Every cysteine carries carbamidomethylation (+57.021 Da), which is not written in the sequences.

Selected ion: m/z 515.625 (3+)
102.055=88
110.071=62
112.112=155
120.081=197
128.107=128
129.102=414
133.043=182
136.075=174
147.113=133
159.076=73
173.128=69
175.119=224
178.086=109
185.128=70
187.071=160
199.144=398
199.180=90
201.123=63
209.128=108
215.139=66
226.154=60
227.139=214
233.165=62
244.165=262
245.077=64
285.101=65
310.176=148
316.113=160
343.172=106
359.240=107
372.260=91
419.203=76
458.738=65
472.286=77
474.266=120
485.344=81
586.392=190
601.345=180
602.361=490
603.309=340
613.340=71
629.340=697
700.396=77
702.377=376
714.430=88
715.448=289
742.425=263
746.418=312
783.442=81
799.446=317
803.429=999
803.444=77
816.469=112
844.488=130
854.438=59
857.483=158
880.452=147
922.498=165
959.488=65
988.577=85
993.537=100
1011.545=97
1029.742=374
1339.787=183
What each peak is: 147.113 y1 +K; 244.165 y2 +P; 372.260 y3 +K; 485.344 y4 +I; 586.392 y5 +T; 746.418 y6 +C; 803.444 y7 +G; 1339.787 y12; 419.203 b3 +(+42.01)-YGR; 629.340 b5 +PL; 742.425 b6 +L; 799.446 b7 +G; 129.102 y1-H2O; 226.154 y2-H2O; 227.139 y2-NH3; 178.086 a1; 601.345 a5; 714.430 a6; 133.043 immonium C(cam); 136.075 immonium Y
What it could be: {"(+42.01)-YGRPLLGCTIKPK": 0.80, "another sequence or form": 0.20}
Measured neutral mass: 1543.853 Da

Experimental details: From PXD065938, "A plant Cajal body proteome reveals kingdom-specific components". Sample origin: Nicotiana benthamiana. Recorded for this sample: material: leaf nuclear fractions and isolated Cajal bodies; extract: fluorescence-activated sorted nuclei and particles, crosslink reversed; method: label-free, Orbitrap Exploris 480, top20 HCD; pooled peak list. Peptides were generated by digestion with trypsin. Multiply charged fragments may be listed at their singly charged m/z, since the data were charge-deconvoluted.